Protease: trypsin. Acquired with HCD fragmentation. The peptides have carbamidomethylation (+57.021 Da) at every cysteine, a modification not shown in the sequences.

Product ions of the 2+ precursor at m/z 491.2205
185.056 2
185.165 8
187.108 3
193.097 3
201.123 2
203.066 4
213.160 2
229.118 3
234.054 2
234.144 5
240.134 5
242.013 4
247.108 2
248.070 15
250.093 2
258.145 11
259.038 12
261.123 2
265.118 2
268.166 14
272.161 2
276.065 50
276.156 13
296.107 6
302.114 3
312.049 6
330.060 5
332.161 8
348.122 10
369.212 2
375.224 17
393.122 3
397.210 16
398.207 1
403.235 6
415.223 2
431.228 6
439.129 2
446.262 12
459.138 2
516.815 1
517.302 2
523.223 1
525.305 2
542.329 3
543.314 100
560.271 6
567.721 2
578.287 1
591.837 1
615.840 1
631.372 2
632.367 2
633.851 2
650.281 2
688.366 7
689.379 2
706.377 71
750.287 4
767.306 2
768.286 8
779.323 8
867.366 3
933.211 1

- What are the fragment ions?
  m/z 543.31: y5
m/z 706.38: y6
m/z 276.07: b2
m/z 375.22: y3
m/z 397.21: int(PAVQ(+0.98))
m/z 248.07: a2
m/z 268.17: int(PAV)
m/z 276.16: y2
m/z 446.26: y4
m/z 258.15: y2-H2O
m/z 332.16: int(YPA)
m/z 431.23: int(YPAV)
m/z 229.12: int(VQ(+0.98))
m/z 272.16: y5(2+)
m/z 201.12: int(VQ(+0.98)-CO)
m/z 439.13: b3
m/z 261.12: int(YP)

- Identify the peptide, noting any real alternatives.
  DCYPAVQ(+0.98)K
Confidence in the match: 99%

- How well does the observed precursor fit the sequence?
  The deviation from the calculated m/z of 491.2209 is -0.9 ppm.